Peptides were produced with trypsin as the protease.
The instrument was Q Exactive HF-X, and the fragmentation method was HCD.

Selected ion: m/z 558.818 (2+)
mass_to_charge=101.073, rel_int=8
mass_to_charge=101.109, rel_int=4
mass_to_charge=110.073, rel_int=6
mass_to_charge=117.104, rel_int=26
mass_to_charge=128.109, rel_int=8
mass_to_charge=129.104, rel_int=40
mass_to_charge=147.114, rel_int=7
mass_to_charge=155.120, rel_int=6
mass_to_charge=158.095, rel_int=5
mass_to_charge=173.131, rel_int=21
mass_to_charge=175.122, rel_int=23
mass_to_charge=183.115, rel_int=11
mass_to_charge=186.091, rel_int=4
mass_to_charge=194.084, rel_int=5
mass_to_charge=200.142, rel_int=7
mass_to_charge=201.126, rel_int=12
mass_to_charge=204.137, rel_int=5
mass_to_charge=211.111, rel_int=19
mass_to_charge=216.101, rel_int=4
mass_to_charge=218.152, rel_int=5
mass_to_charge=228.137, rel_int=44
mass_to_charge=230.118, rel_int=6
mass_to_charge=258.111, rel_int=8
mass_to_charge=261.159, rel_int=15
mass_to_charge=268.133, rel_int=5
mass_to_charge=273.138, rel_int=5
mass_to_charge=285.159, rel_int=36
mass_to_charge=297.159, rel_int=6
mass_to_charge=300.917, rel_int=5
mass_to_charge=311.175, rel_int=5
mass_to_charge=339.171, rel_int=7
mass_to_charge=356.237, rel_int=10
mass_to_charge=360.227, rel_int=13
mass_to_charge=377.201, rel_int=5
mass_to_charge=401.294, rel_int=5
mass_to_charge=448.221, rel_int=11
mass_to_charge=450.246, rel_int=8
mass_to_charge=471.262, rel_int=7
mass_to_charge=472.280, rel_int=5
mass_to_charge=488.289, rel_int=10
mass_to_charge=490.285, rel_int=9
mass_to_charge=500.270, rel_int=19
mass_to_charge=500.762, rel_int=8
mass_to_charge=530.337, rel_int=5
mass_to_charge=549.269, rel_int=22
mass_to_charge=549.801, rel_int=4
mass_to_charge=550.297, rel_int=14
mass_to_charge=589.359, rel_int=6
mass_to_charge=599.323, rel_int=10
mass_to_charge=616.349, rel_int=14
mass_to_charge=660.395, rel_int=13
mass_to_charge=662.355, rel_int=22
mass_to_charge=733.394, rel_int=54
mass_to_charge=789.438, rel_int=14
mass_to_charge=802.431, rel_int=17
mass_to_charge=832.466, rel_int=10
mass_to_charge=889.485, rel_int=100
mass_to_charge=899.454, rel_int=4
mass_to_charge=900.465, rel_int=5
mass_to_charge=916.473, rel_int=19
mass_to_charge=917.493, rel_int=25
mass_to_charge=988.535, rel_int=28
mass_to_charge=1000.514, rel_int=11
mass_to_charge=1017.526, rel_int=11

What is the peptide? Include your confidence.
VQGVALTGSER (0.90); or KAQEAVLAMR (0.05)
Different peptides fit this precursor.

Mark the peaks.
175.122  y1
448.221  y4
549.269  y5
662.355  y6
733.394  y7
832.466  y8
889.485  y9
228.137  b2
285.159  b3
158.095  y1-NH3
1000.514  y10-NH3
500.270  y10-H2O²⁺
500.762  y10-NH3²⁺
211.111  b2-NH3
268.133  b3-NH3
200.142  a2
549.801  precursor-H2O²⁺
550.297  precursor-NH3²⁺
186.091  int. QG
101.073  immonium Q

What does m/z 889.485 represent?
m/z: 889.485 | Ion: y9 | Description: the last 9 residues (GVALTGSER), charge 1+

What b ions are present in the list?
b2 and b3.

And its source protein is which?
NAD-dependent succinate-semialdehyde dehydrogenase (KII88_02970, A0AB35FXT2, Leuconostoc gelidum), residues 199 to 209 (shared; other genes: 2).